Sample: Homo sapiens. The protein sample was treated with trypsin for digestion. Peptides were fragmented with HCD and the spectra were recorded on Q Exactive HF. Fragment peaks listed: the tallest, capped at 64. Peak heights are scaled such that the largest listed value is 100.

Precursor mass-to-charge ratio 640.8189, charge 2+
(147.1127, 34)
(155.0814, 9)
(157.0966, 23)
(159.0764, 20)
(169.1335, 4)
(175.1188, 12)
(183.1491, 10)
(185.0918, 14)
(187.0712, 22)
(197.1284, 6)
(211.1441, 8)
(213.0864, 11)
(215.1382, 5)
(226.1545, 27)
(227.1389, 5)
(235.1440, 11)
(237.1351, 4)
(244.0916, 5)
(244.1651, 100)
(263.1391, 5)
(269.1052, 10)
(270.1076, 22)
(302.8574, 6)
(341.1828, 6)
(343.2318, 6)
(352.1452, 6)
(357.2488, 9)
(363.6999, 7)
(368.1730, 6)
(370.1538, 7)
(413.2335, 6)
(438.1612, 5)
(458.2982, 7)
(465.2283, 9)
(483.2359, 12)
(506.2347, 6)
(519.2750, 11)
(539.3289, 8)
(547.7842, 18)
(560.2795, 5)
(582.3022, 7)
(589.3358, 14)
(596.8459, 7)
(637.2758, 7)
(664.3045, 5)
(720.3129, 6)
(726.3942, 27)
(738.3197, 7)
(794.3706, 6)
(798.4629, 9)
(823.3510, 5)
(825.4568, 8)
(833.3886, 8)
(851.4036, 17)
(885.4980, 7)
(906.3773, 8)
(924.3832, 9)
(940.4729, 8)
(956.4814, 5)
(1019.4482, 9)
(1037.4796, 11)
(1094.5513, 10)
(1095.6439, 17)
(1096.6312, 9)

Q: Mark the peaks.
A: y1 147.1127 | y2 244.1651 | y3 357.2488 | y4 458.2982 | y5 589.3358 | y6 726.3942 | y6^2+ 363.6999 | y7 825.4568 | y7^2+ 413.2335 | y9^2+ 519.2750 | y10 1094.5513 | y10^2+ 547.7842 | b2 187.0712 | b3 244.0916 | b9 924.3832 | b10 1037.4796 | y2-18 226.1545 | y2-17 227.1389 | b5-18 438.1612 | b9-18 906.3773 | b10-18 1019.4482 | a2 159.0764 | int GP 155.0814 | int LP-28 183.1491 | int PD-28 185.0918 | int TL-18 197.1284 | int LP 211.1441 | int PD 213.0864 | int TL 215.1382 | int VH 237.1351 | int HM 269.1052 | int GPD 270.1076 | int HMT-18 352.1452 | int VHM 368.1730 | int HMT 370.1538 | int HMTL 483.2359

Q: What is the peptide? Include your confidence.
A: GEGPDVHMTLPK
How sure: 99%

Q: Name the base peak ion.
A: m/z 244.1651, ion y2, the last 2 residues (PK), charge 1+.

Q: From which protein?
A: Neuroblast differentiation-associated protein AHNAK (AHNAK, Q09666), residues 643 to 654.